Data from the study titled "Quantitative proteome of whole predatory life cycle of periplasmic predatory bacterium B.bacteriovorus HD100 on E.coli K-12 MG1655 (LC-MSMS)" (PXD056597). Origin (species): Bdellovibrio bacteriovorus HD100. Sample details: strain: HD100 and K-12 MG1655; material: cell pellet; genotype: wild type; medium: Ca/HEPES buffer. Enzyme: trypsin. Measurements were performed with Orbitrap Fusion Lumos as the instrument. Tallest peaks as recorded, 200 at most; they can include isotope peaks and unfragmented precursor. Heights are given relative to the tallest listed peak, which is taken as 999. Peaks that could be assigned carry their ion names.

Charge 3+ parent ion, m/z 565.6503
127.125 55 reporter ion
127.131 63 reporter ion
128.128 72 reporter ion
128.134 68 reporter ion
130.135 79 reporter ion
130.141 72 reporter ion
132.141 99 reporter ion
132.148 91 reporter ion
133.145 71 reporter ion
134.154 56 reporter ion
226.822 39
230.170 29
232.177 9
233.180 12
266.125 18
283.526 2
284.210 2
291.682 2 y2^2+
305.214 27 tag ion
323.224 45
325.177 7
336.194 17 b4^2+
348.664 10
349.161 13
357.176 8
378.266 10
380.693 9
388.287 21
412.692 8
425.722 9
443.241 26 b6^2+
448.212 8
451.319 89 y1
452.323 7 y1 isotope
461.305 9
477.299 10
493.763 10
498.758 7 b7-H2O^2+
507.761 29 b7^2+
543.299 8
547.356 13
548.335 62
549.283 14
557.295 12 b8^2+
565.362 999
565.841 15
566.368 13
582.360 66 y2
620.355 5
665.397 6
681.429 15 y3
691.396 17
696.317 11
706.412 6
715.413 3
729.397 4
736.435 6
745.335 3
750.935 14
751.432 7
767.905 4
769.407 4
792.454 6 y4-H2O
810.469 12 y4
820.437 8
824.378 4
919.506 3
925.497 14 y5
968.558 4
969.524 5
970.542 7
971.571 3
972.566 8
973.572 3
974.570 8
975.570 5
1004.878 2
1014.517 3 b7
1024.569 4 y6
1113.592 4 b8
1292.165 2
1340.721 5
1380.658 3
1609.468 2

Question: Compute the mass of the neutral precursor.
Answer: In daltons, 1693.929, from (m/z − 1.00728) × 3.

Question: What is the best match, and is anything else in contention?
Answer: (tmtpro)-GHATVDEVMK(tmtpro) 99%

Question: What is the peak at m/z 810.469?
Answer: m/z 810.469 is identified as y4, representing the last 4 residues (EVMK), charge 1+.

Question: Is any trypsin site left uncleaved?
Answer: None.

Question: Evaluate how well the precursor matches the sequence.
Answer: m/z calculated: 565.6512. Resulting error: -1.6 ppm.

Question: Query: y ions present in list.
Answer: y1, y2, y3, y4, y5 and y6.